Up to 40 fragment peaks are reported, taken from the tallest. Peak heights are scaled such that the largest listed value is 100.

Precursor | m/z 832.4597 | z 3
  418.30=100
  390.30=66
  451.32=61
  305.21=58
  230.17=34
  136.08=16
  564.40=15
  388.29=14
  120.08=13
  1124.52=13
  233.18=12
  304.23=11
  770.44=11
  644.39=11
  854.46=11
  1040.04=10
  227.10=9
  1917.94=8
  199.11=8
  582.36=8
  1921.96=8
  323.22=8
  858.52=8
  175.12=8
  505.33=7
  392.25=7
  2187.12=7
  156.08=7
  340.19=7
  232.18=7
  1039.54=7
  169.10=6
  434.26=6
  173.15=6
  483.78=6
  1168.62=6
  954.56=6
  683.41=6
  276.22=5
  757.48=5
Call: (tmtpro)-LPELTPAERDDLASTMK(tmtpro) - confident
Modifications: a TMTpro tag on the N-terminus and a TMTpro tag on K17; Chemical formula: C96[13C]14H185N23[15N]4O35S; Share of listed intensity explained: 64%; Bonds covered: 9 of 16; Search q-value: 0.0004
Peak assignments: b1+ at 418.30, a1+ at 390.30, y1+ at 451.32, whole tag at 305.21, y4+ at 770.44, b3+ at 644.39, b13-H2O++ at 854.46, y16++ iso1 at 1040.04, internal PE at 227.10, internal TP at 199.11, y2+ at 582.36, b5+ at 858.52, internal PEL at 340.19, y16++ at 1039.54, internal PA at 169.10, y6+ at 954.56, y3+ at 683.41, b4+ at 757.48

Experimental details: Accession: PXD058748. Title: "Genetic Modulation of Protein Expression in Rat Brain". Species of origin: Rattus norvegicus. Recorded for this sample: material: whole brain. The proteins underwent trypsin digestion. Instrument: Orbitrap Fusion (fragmentation by HCD).